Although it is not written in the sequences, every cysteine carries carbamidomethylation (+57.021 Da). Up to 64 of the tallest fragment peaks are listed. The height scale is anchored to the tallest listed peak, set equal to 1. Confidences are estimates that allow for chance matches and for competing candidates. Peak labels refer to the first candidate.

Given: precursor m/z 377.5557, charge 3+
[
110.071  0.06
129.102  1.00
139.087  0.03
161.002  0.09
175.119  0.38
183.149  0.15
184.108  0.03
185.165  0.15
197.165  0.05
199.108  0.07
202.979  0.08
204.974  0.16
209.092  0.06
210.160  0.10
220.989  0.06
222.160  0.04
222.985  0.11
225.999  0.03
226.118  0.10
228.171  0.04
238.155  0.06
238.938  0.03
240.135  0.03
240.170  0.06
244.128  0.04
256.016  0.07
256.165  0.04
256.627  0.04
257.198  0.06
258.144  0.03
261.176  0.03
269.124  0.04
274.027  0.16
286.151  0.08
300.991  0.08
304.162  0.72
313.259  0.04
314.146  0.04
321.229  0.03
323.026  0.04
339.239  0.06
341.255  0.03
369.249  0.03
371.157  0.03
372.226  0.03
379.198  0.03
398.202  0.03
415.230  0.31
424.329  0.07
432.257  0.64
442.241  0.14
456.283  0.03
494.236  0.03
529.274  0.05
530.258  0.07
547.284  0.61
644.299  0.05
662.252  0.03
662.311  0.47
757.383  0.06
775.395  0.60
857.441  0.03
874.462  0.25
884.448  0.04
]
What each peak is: 129.10 is b2++; 175.12 is y1; 228.17 is internal KV; 240.14 is internal KE-H2O; 240.17 is b2-NH3; 244.13 is internal DK; 257.20 is b2; 258.14 is internal KE; 286.15 is y2-H2O; 304.16 is y2; 339.24 is b3-NH3; 341.26 is internal KVL; 379.20 is y6-H2O++; 415.23 is y3-NH3; 432.26 is y3; 456.28 is internal KVLD; 529.27 is y4-H2O; 530.26 is y4-NH3; 547.28 is y4; 644.30 is y5-H2O; 662.31 is y5; 757.38 is y6-H2O; 775.40 is y6; 857.44 is y7-NH3; 874.46 is y7
Best match: KKVLDDKER
Confidence: 99%
Chemical formula: C48H87N15O16
Error: -0.2 ppm
Share of listed intensity explained: 70%
Backbone bonds with an ion: 7 of 8
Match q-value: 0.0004
Source protein: CPG4 domain-containing protein (CELE_E01G4.6, G5EDV0)
Residues: 529-537
Species: Caenorhabditis elegans
Residues the ladder does not order: none

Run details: Sample source (organism): Caenorhabditis elegans. The sample: strain: syp-4::ha(ie29); gfp::cosa-1(meIs8); genotype: HA-tagged SYP-4, GFP-tagged COSA-1; material: meiotic nuclei from germline; time: young adult (48 hours after L1); medium: peptone-enriched nematode growth medium with E. coli OP50; treatment: bait: anti-HA antibody (SYP-4::HA); extract: anti-HA immunoprecipitation, in-gel digestion. The digest was prepared with chymotrypsin.